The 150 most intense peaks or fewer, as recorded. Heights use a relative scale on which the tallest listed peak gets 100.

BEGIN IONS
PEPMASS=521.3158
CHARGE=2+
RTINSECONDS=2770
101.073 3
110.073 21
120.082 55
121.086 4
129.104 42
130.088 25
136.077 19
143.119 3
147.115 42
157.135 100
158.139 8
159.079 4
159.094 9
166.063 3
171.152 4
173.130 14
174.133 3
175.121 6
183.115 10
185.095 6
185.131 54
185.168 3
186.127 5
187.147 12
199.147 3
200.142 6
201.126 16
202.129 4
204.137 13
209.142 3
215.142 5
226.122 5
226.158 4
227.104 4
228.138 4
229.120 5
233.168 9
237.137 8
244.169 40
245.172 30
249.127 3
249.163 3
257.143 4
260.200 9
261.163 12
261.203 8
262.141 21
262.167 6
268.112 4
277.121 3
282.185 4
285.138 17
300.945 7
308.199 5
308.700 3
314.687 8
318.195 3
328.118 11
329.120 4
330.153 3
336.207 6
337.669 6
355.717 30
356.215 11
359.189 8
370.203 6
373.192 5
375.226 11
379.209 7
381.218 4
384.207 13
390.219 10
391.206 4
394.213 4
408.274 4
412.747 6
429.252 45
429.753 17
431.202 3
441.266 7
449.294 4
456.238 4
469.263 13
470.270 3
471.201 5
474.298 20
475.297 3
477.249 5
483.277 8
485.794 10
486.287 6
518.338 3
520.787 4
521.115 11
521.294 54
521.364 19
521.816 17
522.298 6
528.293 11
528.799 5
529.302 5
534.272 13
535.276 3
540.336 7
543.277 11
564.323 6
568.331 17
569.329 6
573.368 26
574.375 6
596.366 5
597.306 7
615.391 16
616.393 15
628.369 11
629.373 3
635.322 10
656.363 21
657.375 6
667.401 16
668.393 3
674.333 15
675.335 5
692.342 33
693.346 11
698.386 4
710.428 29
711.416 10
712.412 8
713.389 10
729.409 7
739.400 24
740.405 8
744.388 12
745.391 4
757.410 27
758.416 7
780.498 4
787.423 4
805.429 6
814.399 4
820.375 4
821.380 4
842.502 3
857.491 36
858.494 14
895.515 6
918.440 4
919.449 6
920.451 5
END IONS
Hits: {"ALFHVVLDK": 0.99}
PTMs: none
Elemental formula: C50H80N12O12
Intensity explained: 48%
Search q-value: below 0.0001
Neutral mass: 1040.617 Da
Residues the ladder does not order: none
Ions assigned:
110.073 H immonium
120.082 F immonium
121.086 F immonium isotope
129.104 y1-H2O
130.088 y1-NH3
147.115 y1
157.135 a2
158.139 a2 isotope
171.152 int(VV-CO)
185.131 b2
199.147 int(VV)
201.126 int(LD-CO)
202.129 int(LD-CO) isotope
209.142 int(HV-CO)
229.120 int(LD)
233.168 int(LF-CO)
237.137 int(HV)
257.143 int(FH-CO)
261.163 int(LF)
262.141 y2
285.138 int(FH)
336.207 int(HVV)
355.717 y6++
356.215 y6++ isotope
375.226 y3
384.207 int(FHV)
429.252 y7++
429.753 y7++ isotope
441.266 a4
449.294 int(HVVL)
469.263 b4
470.270 b4 isotope
474.298 y4
475.297 y4 isotope
483.277 int(FHVV)
485.794 y8++
540.336 a5
568.331 b5
573.368 y5
574.375 y5 isotope
667.401 b6
710.428 y6
857.491 y7
858.494 y7 isotope
895.515 b8

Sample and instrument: Enzyme used for proteolysis: trypsin. The fragmentation method was HCD, and the measurements were made on Q Exactive HF-X.